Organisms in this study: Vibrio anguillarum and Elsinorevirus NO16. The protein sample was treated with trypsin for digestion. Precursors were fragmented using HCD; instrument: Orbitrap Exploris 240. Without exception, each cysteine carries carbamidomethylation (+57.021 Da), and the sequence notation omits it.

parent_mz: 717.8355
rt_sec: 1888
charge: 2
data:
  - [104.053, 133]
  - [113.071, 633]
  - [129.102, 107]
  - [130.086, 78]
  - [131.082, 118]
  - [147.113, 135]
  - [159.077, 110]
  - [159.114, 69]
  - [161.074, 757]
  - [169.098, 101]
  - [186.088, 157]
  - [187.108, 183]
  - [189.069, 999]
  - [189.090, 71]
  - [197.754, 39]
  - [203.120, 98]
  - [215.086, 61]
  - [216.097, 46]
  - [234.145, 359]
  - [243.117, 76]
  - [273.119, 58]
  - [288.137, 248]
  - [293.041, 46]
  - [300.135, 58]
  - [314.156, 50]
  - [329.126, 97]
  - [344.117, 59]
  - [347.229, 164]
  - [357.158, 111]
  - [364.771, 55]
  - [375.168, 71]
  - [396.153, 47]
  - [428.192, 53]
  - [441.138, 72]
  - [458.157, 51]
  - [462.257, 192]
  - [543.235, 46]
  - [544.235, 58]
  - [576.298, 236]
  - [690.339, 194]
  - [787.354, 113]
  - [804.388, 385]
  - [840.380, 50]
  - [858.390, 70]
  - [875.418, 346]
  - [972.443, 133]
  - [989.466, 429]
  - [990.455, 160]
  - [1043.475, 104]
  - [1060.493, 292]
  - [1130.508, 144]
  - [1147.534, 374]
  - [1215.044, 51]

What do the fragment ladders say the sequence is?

The precursor ion (m/z 717.8355, charge 2+) has a neutral mass of 1433.656 Da.

y series, reading in from the C-terminus, initial value water plus a proton (19.018):
y1 147.113: +128.095 = K
y2 234.145: +87.032 = S
y3 347.229: +113.084 = L/I
y4 462.257: +115.028 = D
y5 576.298: +114.041 = N
y6 690.339: +114.041 = N
y7 804.388: +114.049 = N
y8 875.418: +71.030 = A
y9 989.466: +114.048 = N
y10 1060.493: +71.027 = A
y11 1147.534: +87.041 = S
End of the y ladder to MH+: 287.13 = perhaps M + R, or T + W (order unknown)

From a start of one proton (1.007), the b ions read from the N-terminal end:
b2 189.069: +188.062 = perhaps G + M, or S + T (order unknown)
b3 288.137: +99.068 = V
b4 375.168: +87.031 = S

That gives <gap 188.062>VSANANNNDLSK; these steps do not settle the rest. L is written for L/I.

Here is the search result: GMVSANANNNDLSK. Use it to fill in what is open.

The gap of 188.062 is GM, calculated 188.062.
Total: 1433.657 Da calculated, 1433.656 Da from the precursor.

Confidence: almost certain, 99%
Identified fragments: 104.053 is imm M | 129.102 is y1-18 | 130.086 is y1-17 | 131.082 is int SA-28 | 147.113 is y1 | 159.077 is int SA | 159.114 is int VS-28 | 161.074 is a2 | 169.098 is int VS-18 | 186.088 is int AN | 187.108 is int VS | 189.069 is b2 | 234.145 is y2 | 273.119 is int SAN | 288.137 is b3 | 344.117 is int NND | 347.229 is y3 | 357.158 is b4-18 | 375.168 is b4 | 428.192 is b5-18 | 462.257 is y4 | 576.298 is y5 | 690.339 is y6 | 787.354 is y7-17 | 804.388 is y7 | 858.390 is y8-17 | 875.418 is y8 | 972.443 is y9-17 | 989.466 is y9 | 1043.475 is y10-17 | 1060.493 is y10 | 1130.508 is y11-17 | 1147.534 is y11